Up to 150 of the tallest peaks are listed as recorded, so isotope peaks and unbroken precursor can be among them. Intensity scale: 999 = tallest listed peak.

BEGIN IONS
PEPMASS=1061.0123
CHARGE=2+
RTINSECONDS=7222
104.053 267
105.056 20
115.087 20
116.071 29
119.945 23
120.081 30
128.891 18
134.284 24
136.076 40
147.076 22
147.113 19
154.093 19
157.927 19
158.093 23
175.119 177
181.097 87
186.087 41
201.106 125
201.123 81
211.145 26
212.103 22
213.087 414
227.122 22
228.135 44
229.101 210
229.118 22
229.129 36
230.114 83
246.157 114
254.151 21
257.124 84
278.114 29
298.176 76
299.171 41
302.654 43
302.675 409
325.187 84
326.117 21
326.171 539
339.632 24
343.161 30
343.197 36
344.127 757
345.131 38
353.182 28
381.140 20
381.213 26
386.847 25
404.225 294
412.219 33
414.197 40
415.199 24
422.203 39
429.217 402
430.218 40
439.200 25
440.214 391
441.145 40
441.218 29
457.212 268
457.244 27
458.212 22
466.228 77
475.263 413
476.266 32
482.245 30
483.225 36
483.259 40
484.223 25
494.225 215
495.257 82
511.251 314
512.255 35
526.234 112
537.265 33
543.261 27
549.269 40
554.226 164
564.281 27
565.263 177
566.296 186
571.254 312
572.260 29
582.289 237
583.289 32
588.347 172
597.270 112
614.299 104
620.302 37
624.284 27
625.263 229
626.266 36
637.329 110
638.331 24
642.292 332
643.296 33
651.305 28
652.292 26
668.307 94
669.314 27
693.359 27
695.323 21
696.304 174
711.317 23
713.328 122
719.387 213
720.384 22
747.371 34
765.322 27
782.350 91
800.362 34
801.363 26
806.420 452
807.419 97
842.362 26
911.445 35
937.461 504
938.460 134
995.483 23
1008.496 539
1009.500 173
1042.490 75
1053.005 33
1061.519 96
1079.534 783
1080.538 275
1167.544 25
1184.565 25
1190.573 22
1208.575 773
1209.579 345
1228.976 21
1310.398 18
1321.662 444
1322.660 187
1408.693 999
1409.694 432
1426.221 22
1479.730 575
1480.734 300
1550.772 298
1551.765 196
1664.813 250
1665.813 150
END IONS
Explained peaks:
m/z 175.119: y1 +R
m/z 246.157: y2 +A
m/z 404.225: y4 +GT
m/z 475.263: y5 +A
m/z 588.347: y6 +I
m/z 719.387: y7 +M
m/z 806.420: y8 +S
m/z 937.461: y9 +M
m/z 1008.496: y10 +A
m/z 1079.534: y11 +A
m/z 1208.575: y12 +E
m/z 1321.662: y13 +I
m/z 1408.693: y14 +S
m/z 1479.730: y15 +A
m/z 1550.772: y16 +A
m/z 1664.813: y17 +N
m/z 995.483: y20++ +PDL
m/z 229.101: b2 +MP
m/z 344.127: b3 +D
m/z 457.212: b4 +L
m/z 571.254: b5 +N
m/z 642.292: b6 +A
m/z 713.328: b7 +A
m/z 800.362: b8 +S
m/z 1042.490: b10 +IE
m/z 1184.565: b12 +AA
m/z 158.093: y1-NH3
m/z 229.129: y2-NH3
m/z 1190.573: y12-H2O
m/z 326.117: b3-H2O
m/z 439.200: b4-H2O
m/z 554.226: b5-NH3
m/z 624.284: b6-H2O
m/z 625.263: b6-NH3
m/z 695.323: b7-H2O
m/z 696.304: b7-NH3
m/z 782.350: b8-H2O
m/z 1167.544: b12-NH3
m/z 201.106: a2
m/z 429.217: a4
m/z 543.261: a5
m/z 614.299: a6
m/z 186.087: internal NA
m/z 201.123: internal SI
m/z 212.103: internal AAS-H2O
m/z 213.087: internal PD
m/z 228.135: internal LN
m/z 229.118: internal DL
m/z 230.114: internal AAS
m/z 257.124: internal NAA
m/z 299.171: internal LNA
m/z 326.171: internal PDL
m/z 343.161: internal DLN
m/z 343.197: internal AASI
m/z 414.197: internal DLNA
m/z 440.214: internal PDLN
m/z 511.251: internal PDLNA
m/z 582.289: internal PDLNAA
m/z 104.053: Imm-M
m/z 105.056: Imm-M iso1
m/z 345.131: b3 iso1
m/z 430.218: a4 iso1
m/z 441.218: internal PDLN iso1
m/z 458.212: b4 iso1
m/z 476.266: y5 iso1
m/z 512.255: internal PDLNA iso1
m/z 572.260: b5 iso1
m/z 583.289: internal PDLNAA iso1
m/z 626.266: b6-NH3 iso1
m/z 643.296: b6 iso1
m/z 720.384: y7 iso1
m/z 801.363: b8 iso1
m/z 807.419: y8 iso1
m/z 938.460: y9 iso1
m/z 1009.500: y10 iso1
m/z 1080.538: y11 iso1
m/z 1209.579: y12 iso1
m/z 1322.660: y13 iso1
m/z 1409.694: y14 iso1
m/z 1480.734: y15 iso1
m/z 1551.765: y16 iso1
m/z 1665.813: y17 iso1
Rank 1: MPDLNAASIEAAMSMIAGTAR
Estimated confidence: 0.99
PTMs: none | Chemical formula: C87H149N25O30S3 | Calculated mass: 2120.0064 Da | Precursor mass error: +1.7 ppm | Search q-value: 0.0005 | Order not fixed by the main ion series: G18-T19

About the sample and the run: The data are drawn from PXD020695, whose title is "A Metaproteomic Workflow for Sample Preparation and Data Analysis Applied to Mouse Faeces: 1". Sample conditions: organism: mouse gut metagenome; material: faeces. The protease here was trypsin. Acquisition: HCD on Q Exactive HF.